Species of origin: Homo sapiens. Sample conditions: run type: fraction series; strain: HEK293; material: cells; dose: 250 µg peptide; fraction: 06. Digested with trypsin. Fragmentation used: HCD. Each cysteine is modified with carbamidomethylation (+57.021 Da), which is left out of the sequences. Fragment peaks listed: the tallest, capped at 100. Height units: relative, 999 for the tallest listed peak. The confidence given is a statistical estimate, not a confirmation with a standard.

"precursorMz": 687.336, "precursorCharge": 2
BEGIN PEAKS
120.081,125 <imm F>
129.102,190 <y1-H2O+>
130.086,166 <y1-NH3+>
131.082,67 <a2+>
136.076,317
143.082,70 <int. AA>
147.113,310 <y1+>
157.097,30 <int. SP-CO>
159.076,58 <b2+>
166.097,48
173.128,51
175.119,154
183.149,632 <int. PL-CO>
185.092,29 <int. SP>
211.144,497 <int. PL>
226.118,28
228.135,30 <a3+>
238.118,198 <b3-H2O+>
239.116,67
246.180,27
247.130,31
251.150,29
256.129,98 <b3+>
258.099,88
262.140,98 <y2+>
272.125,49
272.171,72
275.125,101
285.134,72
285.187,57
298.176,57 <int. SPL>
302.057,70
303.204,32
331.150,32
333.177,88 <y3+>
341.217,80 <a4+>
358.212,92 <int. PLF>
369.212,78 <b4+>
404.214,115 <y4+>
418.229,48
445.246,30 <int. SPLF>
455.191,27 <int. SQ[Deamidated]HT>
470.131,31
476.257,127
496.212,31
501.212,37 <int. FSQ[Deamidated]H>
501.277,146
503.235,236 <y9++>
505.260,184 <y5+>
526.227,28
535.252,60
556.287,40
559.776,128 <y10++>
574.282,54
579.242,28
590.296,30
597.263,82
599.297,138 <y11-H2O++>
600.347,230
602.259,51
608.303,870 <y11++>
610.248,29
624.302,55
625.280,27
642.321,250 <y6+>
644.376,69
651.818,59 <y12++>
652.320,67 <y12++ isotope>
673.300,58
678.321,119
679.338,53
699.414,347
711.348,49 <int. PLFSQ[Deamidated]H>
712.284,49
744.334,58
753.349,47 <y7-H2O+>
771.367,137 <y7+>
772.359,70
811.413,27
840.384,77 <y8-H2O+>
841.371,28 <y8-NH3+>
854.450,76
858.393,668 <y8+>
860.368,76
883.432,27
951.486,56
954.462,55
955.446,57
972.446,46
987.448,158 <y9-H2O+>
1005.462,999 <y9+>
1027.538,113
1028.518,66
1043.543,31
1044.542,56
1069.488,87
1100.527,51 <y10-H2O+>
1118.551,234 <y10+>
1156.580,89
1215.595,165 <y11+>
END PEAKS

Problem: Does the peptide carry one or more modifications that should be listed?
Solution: Yes. Mods: deamidation on Q7.

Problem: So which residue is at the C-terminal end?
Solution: Lysine, K.

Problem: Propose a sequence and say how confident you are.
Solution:
1. ASPLFSQ[Deamidated]HTAADK, probability 99%

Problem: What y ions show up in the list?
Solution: y1, y2, y3, y4, y5, y6, y7, y8, y9, y10, y11 and y12.